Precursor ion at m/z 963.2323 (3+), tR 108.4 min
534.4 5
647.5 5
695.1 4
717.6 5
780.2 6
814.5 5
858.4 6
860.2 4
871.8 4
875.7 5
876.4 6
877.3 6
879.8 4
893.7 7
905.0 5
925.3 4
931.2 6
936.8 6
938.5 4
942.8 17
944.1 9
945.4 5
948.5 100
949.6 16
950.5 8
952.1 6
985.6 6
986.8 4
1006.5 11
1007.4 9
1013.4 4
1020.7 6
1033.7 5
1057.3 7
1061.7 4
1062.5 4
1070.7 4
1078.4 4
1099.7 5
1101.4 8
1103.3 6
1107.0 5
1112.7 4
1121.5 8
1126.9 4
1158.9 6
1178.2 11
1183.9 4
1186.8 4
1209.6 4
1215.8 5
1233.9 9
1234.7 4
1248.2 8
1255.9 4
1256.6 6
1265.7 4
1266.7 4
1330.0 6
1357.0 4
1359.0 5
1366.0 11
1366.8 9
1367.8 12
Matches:
  (+229.16)-ELSQALENEK(+229.16)NALLTQISAK(+229.16) - very strong
Precursor mass error: +4.0 ppm
Share of listed intensity explained: 9%
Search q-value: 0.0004
Peak annotations: 534.4 is y3, 647.5 is y4, 893.7 is b12^2, 1006.5 is b14^2, 1101.4 is y16^2, 1248.2 is b19-NH3^2 or b19-H2O^2

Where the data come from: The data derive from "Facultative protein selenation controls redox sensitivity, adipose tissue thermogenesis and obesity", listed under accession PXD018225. Sample: Mus musculus. The peptides come from proteins digested with trypsin. Which instrument and fragmentation? LTQ Orbitrap Velos and CID. Fragment m/z values are accurate only to about 0.5.